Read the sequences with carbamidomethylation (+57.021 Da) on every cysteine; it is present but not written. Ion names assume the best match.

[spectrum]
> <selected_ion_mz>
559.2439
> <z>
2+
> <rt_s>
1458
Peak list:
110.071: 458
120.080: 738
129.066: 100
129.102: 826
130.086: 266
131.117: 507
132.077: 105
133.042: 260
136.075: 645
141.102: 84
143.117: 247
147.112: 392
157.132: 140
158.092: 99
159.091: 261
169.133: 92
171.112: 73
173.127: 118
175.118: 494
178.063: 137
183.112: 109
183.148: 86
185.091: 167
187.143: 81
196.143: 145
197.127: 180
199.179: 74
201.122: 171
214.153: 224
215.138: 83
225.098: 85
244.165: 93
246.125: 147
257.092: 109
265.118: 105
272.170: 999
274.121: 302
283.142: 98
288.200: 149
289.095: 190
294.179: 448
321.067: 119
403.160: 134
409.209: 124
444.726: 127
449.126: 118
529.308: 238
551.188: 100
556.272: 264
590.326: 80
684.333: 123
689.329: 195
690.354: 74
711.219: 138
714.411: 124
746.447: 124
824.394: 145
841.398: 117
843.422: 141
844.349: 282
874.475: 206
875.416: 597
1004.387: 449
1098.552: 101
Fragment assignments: 120.080 [imm F], 129.102 [y1-H2O], 130.086 [y1-NH3], 133.042 [imm C(cam)], 147.112 [y1], 246.125 [a2], 274.121 [b2], 294.179 [y2], 409.209 [y3], 449.126 [int. CCQ], 551.188 [int. CQFD], 556.272 [y4], 684.333 [y5], 1004.387 [y7]
Plausible peptides: {"ICCQFDFK": 0.99}
Modified residues: only the fixed ones
Formula: C49H72N12O14S2
Monoisotopic mass: 1116.4732 Da
Error: +0.0 ppm
Intensity explained: 32%
Bonds covered: 7 of 7
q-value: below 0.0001
Observed mass: 1116.473 Da
Order not shown by the fragments: none

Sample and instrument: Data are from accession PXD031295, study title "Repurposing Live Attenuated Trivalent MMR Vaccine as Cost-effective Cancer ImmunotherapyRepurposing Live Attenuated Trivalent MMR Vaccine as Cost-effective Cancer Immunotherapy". The biological source of the sample is Mus musculus. Experimental condition: strain: Hepa 1-6 syngeneic tumor; material: tumor tissue, formalin-fixed paraffin-embedded. Enzyme: trypsin. Mass spectrometer: Orbitrap Exploris 480.